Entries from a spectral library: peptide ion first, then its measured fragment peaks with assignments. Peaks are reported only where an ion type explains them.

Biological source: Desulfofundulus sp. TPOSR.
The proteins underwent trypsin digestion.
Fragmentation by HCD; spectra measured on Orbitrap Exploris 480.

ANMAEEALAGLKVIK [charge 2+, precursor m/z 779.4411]
mz[104.053]=0.22 <imm(M)>
mz[129.103]=0.53 <y1-H2O>
mz[130.087]=0.13 <y1-NH3>
mz[147.114]=0.31 <y1>
mz[157.135]=0.12 <int AL-CO>
mz[169.061]=0.12 <b2-NH3>
mz[185.129]=0.09 <int AL>
mz[185.166]=0.19 <int VI-CO>
mz[186.088]=1.00 <b2>
mz[201.089]=0.11 <int AE>
mz[213.160]=0.09 <int VI>
mz[260.199]=0.19 <y2>
mz[300.102]=0.14 <b3-NH3>
mz[317.129]=0.69 <b3>
mz[359.267]=0.17 <y3>
mz[371.141]=0.14 <b4-NH3>
mz[388.168]=0.25 <b4>
mz[398.278]=0.10 <int GLKV>
mz[487.363]=0.25 <y4>
mz[517.210]=0.19 <b5>
mz[621.380]=0.16 <y12++>
mz[657.467]=0.45 <y6>
mz[686.900]=0.29 <y13++>
mz[700.264]=0.15 <b7-NH3>
mz[728.502]=0.76 <y7>
mz[841.590]=0.52 <y8>
mz[912.637]=0.75 <y9>
mz[1041.673]=0.65 <y10>
mz[1170.712]=0.84 <y11>
mz[1241.760]=0.54 <y12>
Assignment confidence: 0.99

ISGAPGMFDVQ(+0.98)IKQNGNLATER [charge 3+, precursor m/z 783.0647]
mz[145.061]=0.03 <int SG>
mz[155.082]=0.08 <int PG>
mz[173.129]=0.15 <a2>
mz[175.120]=0.07 <y1>
mz[183.113]=0.03 <b2-H2O>
mz[201.124]=0.17 <b2>
mz[216.098]=0.06 <int SGA>
mz[240.135]=0.35 <b3-H2O>
mz[258.146]=0.28 <b3>
mz[286.122]=0.07 <int PGM>
mz[301.188]=0.23 <a4>
mz[329.183]=0.14 <b4>
mz[433.192]=0.05 <int PGMF>
mz[476.248]=0.07 <y4>
mz[548.219]=0.17 <int PGMFD>
mz[565.801]=0.06 <y10++>
mz[589.332]=0.04 <y5>
mz[647.290]=0.03 <int PGMFDV>
mz[686.862]=0.03 <y12++>
mz[687.365]=0.03 <y12++ isotope>
mz[703.383]=0.03 <y6>
mz[736.400]=0.08 <y13++>
mz[760.397]=0.10 <y7>
mz[793.914]=0.08 <y14++>
mz[867.448]=0.14 <y15++>
mz[874.441]=0.16 <y8>
mz[932.971]=0.06 <y16++>
mz[952.968]=0.02 <y17-NH3++>
mz[961.478]=0.16 <y17++>
mz[985.478]=0.03 <y9-NH3>
mz[1001.497]=0.13 <y18-NH3++>
mz[1002.499]=0.31 <y9>
mz[1010.007]=1.00 <y18++>
mz[1065.529]=0.02 <y20-NH3++>
mz[1074.042]=0.14 <y20++>
mz[1109.046]=0.03 <y21-NH3++>
mz[1113.560]=0.03 <y10-NH3>
mz[1117.560]=0.21 <y21++>
mz[1130.595]=0.23 <y10>
mz[1243.680]=0.12 <y11>
mz[1372.722]=0.12 <y12>
mz[1471.799]=0.05 <y13>
mz[1586.809]=0.04 <y14>
mz[1733.881]=0.03 <y15>
Assignment confidence: 0.99

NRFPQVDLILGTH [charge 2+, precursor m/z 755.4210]
mz[110.072]=0.28 <imm(H)>
mz[120.082]=0.18 <imm(F)>
mz[156.077]=1.00 <y1>
mz[254.126]=0.10 <b2-NH3>
mz[257.127]=0.19 <y2>
mz[271.154]=0.11 <b2>
mz[296.136]=0.12 <y3-H2O>
mz[314.147]=0.36 <y3>
mz[427.230]=0.30 <y4>
mz[429.219]=0.11 <b7++>
mz[643.334]=0.11 <b5>
mz[653.402]=0.09 <y6>
mz[724.399]=0.16 <b6-H2O>
mz[742.418]=0.16 <b6>
mz[746.412]=0.39 <prec-H2O++>
mz[768.438]=0.09 <y7>
mz[857.440]=0.29 <b7>
mz[970.509]=0.39 <b8>
mz[1055.601]=0.13 <a9>
mz[1083.596]=0.41 <b9>
mz[1196.685]=0.43 <b10>
mz[1253.720]=0.29 <b11>
mz[1326.753]=0.16 <a12>
mz[1336.750]=0.10 <b12-H2O>
mz[1354.766]=0.41 <b12>
Assignment confidence: 0.90

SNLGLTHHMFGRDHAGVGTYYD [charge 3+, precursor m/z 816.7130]
mz[110.072]=0.03 <imm(H)>
mz[134.046]=0.03 <y1>
mz[136.076]=1.00 <imm(Y)>
mz[202.083]=0.30 <b2>
mz[297.110]=0.28 <y2>
mz[299.141]=0.07 <int YY-CO>
mz[315.168]=0.04 <b3>
mz[327.136]=0.04 <int YY>
mz[372.190]=0.03 <b4>
mz[802.380]=0.07 <b14++>
mz[828.901]=0.05 <b15-H2O++>
mz[837.904]=0.07 <b15++>
mz[866.416]=0.08 <b16++>
mz[915.954]=0.06 <b17++>
mz[916.449]=0.10 <b17++ isotope>
mz[931.915]=0.03 <y16++>
mz[944.461]=0.12 <b18++>
mz[985.979]=0.33 <b19-H2O++>
mz[994.981]=0.10 <b19++>
mz[995.484]=0.15 <b19++ isotope>
mz[1067.509]=0.19 <b20-H2O++>
mz[1067.995]=0.27 <b20-NH3++>
mz[1076.524]=0.17 <b20++>
mz[1124.028]=0.04 <y20++>
Assignment confidence: 0.99